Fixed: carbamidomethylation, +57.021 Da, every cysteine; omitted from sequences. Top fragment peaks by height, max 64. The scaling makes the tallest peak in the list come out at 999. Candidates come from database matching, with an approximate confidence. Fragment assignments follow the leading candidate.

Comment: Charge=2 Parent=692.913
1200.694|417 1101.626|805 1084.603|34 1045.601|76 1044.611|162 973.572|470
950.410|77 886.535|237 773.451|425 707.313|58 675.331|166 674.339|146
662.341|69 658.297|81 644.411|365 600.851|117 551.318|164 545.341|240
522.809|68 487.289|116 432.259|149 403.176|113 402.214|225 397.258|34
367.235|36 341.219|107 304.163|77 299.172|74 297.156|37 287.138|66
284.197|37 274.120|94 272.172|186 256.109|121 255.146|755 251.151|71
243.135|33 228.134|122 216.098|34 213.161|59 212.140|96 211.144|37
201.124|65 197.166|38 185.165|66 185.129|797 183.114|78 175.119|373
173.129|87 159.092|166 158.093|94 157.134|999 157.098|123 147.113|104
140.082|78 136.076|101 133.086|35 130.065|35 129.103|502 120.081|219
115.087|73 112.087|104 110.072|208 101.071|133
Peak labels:
- 175.119: y1
- 304.163: y2
- 432.259: y3
- 545.341: y4
- 644.411: y5
- 773.451: y6
- 886.535: y7
- 973.572: y8
- 487.289: y8^2
- 1044.611: y9
- 522.809: y9^2
- 1101.626: y10
- 551.318: y10^2
- 1200.694: y11
- 600.851: y11^2
- 185.129: b2
- 284.197: b3
- 341.219: b4
- 158.093: y1-NH3
- 287.138: y2-NH3
- 1084.603: y10-NH3
- 157.134: a2
- 129.103: int VG-CO
- 157.098: int VG
- 173.129: int SL-CO
- 183.114: int SL-H2O
- 185.165: int IV-CO
- 201.124: int SL
- 213.161: int IV
- 216.098: int GAS
- 228.134: int VGA
- 243.135: int LE
- 112.087: imm(R-NH3)
Candidate peptides:
1. AIVGASLEVIKER | confident, 99%
Modifications: none
Chemical formula: C61H109N17O19
Matched intensity: 67%
Backbone bonds with an ion: 11 of 12
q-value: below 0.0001
Source protein: Large ribosomal subunit protein eL24 (rpl-24, Q7SDU2)
Location: 81-93
Taxon: Neurospora crassa
Stretches of unproven order: A1-I2

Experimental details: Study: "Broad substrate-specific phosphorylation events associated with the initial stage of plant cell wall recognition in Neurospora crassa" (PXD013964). Origin (species): Neurospora crassa. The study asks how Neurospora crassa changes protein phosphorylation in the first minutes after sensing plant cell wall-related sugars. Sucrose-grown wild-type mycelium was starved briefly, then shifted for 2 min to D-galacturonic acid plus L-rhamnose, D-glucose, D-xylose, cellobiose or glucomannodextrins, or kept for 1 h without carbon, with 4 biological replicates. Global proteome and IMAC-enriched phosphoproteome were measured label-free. Sample details: strain: FGSC 2489; genotype: wild type; medium: Vogel's salts, pre-grown on 2% sucrose; treatment: D-galacturonic acid + L-rhamnose; dose: 1 mM each; time: 2 minute. Digested with trypsin. Note that the instrument was Q Exactive.